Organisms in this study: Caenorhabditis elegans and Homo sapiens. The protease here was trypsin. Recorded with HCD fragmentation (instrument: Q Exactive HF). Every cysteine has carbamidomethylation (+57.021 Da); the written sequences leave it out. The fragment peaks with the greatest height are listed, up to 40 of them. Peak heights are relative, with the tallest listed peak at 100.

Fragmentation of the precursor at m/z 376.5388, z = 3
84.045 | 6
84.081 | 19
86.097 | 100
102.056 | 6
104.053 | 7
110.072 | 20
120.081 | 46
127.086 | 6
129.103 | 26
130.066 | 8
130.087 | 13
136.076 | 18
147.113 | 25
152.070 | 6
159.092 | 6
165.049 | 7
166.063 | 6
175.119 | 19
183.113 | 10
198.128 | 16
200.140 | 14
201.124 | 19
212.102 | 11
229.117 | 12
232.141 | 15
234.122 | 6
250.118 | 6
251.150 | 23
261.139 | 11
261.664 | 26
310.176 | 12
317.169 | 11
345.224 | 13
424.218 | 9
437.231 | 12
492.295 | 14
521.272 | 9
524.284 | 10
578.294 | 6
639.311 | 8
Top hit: IHWLGPNYK
Match probability: 0.99
Modified residues: none; Calculated monoisotopic mass: 1126.5924 Da; Error: +2.0 ppm; Share of listed intensity explained: 52%; Bond coverage: 7 of 8; Neutral mass: 1126.595 Da; Order not fixed by the main ion series: I1-H2
Peak annotations:
mz,ion
147.113,y1 +K
310.176,y2 +Y
424.218,y3 +N
521.272,y4 +P
261.139,y4++
578.294,y5 +G
251.150,b2 +IH
437.231,b3 +W
129.103,y1-H2O
130.087,y1-NH3
212.102,int. PN
84.081,Imm-K-NH3
86.097,Imm-L/I
110.072,Imm-H
136.076,Imm-Y
159.092,Imm-W